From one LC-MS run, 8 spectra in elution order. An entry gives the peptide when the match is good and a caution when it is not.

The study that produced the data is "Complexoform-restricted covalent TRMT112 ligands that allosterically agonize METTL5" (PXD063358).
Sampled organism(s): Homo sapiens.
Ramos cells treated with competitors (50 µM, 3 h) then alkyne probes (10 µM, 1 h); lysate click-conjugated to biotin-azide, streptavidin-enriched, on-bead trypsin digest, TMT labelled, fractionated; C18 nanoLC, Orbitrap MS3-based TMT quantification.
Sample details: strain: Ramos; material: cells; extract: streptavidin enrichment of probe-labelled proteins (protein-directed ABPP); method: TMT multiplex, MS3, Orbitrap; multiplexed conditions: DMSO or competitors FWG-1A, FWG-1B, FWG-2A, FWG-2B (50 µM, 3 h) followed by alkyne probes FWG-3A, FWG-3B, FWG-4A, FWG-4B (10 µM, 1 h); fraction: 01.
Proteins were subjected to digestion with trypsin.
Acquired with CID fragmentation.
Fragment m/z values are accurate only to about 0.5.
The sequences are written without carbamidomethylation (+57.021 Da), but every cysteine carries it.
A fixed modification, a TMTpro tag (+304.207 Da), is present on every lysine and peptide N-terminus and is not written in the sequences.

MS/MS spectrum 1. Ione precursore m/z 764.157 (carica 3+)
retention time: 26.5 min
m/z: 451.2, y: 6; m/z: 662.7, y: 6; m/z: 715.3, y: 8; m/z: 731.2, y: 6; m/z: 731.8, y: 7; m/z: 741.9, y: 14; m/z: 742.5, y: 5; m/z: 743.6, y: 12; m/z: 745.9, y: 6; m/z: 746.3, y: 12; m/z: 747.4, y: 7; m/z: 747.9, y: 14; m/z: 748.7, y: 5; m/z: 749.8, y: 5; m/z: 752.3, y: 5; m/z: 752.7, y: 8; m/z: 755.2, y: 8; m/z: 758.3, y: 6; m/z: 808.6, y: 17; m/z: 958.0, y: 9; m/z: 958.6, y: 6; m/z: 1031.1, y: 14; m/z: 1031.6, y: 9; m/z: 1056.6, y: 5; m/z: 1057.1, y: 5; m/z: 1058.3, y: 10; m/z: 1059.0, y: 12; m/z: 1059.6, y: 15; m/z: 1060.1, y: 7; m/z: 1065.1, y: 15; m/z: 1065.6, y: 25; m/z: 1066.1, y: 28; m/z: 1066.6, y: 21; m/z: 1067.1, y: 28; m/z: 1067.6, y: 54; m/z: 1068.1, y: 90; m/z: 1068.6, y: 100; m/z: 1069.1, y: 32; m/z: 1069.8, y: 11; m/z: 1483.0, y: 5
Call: AKPLNTSSKK, probability 0.80; alternatively AKIHYWKK, probability 0.10
Observed mass: 2289.449 Da
Identified fragments, taking the likeliest candidate:
ion	m/z
y_1 +K	451.2
y_8	1483.0
y_8^2	741.9
y_9^2 +K	958.0
b_2 +AK	808.6
precursor-18^3	758.3

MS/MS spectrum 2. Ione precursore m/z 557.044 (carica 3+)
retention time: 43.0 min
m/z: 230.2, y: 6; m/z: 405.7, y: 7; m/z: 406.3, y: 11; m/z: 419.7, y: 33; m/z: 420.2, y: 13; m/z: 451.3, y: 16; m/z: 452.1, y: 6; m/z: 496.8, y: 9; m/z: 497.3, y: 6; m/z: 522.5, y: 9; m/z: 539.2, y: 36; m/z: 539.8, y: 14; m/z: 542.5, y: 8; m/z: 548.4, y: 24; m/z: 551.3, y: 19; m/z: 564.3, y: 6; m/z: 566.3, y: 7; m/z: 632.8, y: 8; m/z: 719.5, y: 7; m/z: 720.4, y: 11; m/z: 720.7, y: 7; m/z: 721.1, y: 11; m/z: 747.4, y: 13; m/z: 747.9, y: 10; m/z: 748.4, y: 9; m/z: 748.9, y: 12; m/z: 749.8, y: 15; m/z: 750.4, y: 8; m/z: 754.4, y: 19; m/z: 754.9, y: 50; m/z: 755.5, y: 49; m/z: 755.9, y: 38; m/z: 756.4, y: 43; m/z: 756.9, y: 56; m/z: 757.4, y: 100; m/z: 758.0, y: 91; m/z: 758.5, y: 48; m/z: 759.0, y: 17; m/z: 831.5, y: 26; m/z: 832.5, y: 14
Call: TKPGILK, probability 0.90
Molecular formula: C59[13C]21H140N12[15N]6O18
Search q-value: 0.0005
Organism: Homo sapiens
Observed mass: 1668.110 Da
Identified fragments:
ion	m/z
y_1 +K	451.3
y_2 +L	564.3
y_5 +PGI	831.5
y_6^2 +K	632.8
b_1 +T	406.3
b_2^2 +K	419.7
b_4^2 +PG	496.8
precursor-18^3	551.3
y_1 iso1	452.1
y_5 iso1	832.5

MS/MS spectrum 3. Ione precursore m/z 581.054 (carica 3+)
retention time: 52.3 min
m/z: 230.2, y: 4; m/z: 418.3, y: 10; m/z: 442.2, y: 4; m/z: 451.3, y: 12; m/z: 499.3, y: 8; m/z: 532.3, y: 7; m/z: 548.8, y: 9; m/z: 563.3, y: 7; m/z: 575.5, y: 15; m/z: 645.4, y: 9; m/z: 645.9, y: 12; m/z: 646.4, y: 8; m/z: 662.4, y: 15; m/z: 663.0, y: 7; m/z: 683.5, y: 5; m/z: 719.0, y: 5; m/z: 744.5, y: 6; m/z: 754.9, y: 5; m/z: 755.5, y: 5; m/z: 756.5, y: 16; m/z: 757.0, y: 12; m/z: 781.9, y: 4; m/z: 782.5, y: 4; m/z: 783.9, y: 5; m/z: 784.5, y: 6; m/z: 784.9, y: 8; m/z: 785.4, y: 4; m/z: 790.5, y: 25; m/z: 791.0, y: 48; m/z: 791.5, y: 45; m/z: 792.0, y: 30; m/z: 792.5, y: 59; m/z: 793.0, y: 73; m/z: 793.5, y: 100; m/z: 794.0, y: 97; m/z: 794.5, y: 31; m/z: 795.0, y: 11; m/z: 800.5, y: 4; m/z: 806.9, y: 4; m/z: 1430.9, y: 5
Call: LNIVNKK, probability 0.90
Molecular formula: C61[13C]21H144N14[15N]6O19
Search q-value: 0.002
Organism: Homo sapiens
Observed mass: 1740.140 Da
Identified fragments:
ion	m/z
y_1 +K	451.3
y_3^2 +NK	499.3
y_4^2 +V	548.8
y_6^2 +NI	662.4
b_1 +L	418.3
b_2 +N	532.3
b_3 +I	645.4
b_4 +V	744.5
b_6^2 +NK	645.9
precursor-18^3	575.5

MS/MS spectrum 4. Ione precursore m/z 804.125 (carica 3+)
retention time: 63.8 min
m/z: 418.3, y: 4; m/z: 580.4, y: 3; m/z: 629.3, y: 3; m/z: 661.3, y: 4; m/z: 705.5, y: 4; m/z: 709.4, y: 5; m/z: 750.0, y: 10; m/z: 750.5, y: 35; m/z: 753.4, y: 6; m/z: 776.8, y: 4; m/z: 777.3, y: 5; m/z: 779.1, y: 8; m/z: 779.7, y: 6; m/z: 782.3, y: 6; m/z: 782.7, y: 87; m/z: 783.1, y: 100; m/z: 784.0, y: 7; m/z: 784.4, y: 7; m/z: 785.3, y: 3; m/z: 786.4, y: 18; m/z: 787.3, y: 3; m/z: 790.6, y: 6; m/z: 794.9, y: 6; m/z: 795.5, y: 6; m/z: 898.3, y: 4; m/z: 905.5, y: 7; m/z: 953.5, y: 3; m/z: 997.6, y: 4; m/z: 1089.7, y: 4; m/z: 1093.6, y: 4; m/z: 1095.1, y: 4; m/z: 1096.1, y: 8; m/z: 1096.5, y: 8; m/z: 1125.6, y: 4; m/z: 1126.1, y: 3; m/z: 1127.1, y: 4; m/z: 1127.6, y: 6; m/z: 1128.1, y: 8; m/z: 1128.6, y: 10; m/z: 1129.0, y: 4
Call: LSLSLSPSPQTGKPSM(+15.99)R, probability 0.90
Molecular formula: C92[13C]14H182N24[15N]4O32S
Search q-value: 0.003
Organism: Homo sapiens
Observed mass: 2409.353 Da
Identified fragments:
ion	m/z
y_7	1096.5
y_9^2 +PQ	661.3
y_11^2 +PS	753.4
b_1 +L	418.3
b_4 +SLS	705.5
b_6 +LS	905.5
b_8 +PS	1089.7

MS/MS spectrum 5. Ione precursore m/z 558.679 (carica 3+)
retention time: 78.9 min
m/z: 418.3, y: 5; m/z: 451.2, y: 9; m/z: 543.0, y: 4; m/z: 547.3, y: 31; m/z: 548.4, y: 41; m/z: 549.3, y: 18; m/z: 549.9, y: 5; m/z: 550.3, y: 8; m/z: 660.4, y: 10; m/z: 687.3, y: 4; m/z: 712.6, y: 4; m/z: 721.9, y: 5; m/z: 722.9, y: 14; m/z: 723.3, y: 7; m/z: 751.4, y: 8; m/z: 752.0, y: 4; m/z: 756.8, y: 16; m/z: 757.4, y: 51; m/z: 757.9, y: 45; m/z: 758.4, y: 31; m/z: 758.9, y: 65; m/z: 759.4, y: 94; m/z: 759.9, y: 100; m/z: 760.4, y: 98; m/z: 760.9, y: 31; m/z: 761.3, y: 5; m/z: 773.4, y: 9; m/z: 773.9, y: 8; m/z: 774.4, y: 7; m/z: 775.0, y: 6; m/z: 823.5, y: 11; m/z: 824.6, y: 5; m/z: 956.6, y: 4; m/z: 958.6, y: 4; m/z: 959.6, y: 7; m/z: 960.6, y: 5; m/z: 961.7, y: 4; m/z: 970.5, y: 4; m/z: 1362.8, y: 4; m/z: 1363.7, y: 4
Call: LELYFRPK, probability 0.90
Molecular formula: C68[13C]14H130N14[15N]4O18
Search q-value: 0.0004
Organism: Homo sapiens
Observed mass: 1673.015 Da
Identified fragments:
ion	m/z
y_1 +K	451.2
y_2 +P	548.4
b_1 +L	418.3
b_2 +E	547.3
b_3 +L	660.4
b_4 +Y	823.5
b_5 +F	970.5
y_2 iso1	549.3
b_4 iso1	824.6

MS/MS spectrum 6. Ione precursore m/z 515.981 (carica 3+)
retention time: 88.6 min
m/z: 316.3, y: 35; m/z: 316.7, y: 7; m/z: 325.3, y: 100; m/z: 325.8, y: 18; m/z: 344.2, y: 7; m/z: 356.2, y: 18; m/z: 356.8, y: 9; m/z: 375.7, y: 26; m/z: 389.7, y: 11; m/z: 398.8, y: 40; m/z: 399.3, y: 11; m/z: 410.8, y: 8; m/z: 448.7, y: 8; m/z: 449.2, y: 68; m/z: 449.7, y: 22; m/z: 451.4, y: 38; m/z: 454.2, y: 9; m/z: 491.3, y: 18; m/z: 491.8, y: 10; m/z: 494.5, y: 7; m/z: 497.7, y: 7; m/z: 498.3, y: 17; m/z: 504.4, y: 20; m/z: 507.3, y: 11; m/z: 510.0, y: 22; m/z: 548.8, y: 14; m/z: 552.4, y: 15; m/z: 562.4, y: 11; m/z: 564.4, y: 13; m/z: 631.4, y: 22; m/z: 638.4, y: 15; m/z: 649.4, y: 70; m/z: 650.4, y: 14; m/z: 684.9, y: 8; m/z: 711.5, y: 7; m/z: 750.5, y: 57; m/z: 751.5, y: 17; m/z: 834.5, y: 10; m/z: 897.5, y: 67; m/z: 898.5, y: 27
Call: VAFQFPTK, probability 0.98
Molecular formula: C62[13C]14H118N12[15N]4O17
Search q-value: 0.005
Organism: Homo sapiens
Observed mass: 1544.921 Da
Identified fragments:
ion	m/z
y_1 +K	451.4
y_2 +T	552.4
y_3 +P	649.4
y_3^2	325.3
y_4^2 +F	398.8
b_4	750.5
b_4^2	375.7
b_5 +F	897.5
b_5^2	449.2
b_6^2 +P	497.7
b_7^2 +T	548.8
y_3-18	631.4
y_4-18^2	389.7
precursor-18^3	510.0
y_3 iso1	650.4
b_4 iso1	751.5
b_5 iso1	898.5

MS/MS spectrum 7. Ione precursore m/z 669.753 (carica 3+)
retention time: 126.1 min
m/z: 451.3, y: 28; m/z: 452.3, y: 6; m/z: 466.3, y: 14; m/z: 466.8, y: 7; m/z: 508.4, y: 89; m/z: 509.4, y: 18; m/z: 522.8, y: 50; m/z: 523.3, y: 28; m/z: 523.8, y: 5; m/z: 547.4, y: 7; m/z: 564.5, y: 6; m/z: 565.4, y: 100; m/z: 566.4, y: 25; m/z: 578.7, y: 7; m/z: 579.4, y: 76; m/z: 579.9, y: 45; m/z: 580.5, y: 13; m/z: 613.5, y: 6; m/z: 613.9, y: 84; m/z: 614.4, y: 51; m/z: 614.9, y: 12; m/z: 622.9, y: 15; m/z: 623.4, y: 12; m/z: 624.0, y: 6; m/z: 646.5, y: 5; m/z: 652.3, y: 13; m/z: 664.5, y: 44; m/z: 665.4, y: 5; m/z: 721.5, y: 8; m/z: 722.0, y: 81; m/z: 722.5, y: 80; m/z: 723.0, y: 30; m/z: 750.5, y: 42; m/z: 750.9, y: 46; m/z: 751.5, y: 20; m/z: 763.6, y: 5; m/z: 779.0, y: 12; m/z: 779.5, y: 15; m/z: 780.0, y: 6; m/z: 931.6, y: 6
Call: GQVTGALLLSVVGGK, probability 0.90
Molecular formula: C78[13C]14H161N19[15N]4O25
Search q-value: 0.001
Organism: Homo sapiens
Observed mass: 2006.237 Da
Identified fragments:
ion	m/z
y_1 +K	451.3
y_2 +G	508.4
y_3 +G	565.4
y_4 +V	664.5
y_5 +V	763.6
b_7	931.6
b_7^2	466.3
b_8^2 +L	522.8
b_9^2 +L	579.4
b_10^2 +S	622.9
b_12^2 +VV	722.0
b_13^2 +G	750.9
b_14^2 +G	779.0
y_3-18	547.4
y_4-18	646.5
b_10-18^2	613.9
y_1 iso1	452.3
y_2 iso1	509.4
y_3 iso1	566.4
y_4 iso1	665.4

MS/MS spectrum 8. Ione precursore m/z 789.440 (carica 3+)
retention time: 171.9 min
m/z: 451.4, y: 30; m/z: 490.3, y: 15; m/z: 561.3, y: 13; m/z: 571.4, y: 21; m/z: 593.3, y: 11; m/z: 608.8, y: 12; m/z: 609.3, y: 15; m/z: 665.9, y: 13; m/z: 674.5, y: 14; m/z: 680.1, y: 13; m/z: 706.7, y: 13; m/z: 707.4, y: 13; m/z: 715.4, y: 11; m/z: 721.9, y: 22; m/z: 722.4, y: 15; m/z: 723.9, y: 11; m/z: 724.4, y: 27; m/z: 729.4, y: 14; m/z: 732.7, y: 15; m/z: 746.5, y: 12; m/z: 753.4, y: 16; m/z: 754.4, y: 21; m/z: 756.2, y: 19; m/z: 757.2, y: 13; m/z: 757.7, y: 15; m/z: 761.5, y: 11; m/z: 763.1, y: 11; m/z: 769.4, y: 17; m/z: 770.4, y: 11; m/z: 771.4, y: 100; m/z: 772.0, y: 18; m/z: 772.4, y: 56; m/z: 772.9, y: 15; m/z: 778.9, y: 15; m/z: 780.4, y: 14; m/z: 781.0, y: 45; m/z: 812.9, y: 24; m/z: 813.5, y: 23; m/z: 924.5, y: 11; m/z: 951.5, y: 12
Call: LPPQYALELLTVYAWER, probability 0.90
Molecular formula: C107[13C]7H173N23[15N]2O29
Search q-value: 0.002
Organism: Homo sapiens
Observed mass: 2365.298 Da
Identified fragments:
ion	m/z
y_3 +WER	490.3
y_4 +A	561.3
y_5 +Y	724.4
y_7 +TV	924.5
y_12^2	732.7
b_8^2	608.8
b_10^2 +LL	721.9
y_5-17	707.4